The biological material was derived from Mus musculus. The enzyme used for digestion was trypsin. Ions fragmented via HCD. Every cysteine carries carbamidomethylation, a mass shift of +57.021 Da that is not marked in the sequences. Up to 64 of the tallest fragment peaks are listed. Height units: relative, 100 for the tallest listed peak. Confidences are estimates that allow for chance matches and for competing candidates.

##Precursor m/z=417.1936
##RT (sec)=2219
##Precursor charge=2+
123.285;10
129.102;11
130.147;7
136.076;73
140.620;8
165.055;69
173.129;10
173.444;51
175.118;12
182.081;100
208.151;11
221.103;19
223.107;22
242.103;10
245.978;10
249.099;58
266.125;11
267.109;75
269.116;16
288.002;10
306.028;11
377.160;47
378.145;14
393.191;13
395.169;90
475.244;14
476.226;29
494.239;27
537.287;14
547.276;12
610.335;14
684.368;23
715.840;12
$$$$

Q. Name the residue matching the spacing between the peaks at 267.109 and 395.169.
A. With a residue mass of 128.059, glutamine (Q) matches the gap of 128.060.

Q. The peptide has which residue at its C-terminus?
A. Y, tyrosine.

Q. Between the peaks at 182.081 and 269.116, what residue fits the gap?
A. The two peaks differ by 87.035; this matches serine (S), residue mass 87.032.

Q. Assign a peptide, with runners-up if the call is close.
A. {"EHQVASY": "very high, 98%"}

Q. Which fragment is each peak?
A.
ion	m/z
imm Y	136.076
y1	182.081
b2-H2O	249.099
int HQ	266.125
b2	267.109
y2	269.116
b3-H2O	377.160
b3-NH3	378.145
b3	395.169
b4-H2O	476.226
b4	494.239

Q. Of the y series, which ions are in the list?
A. y1 and y2.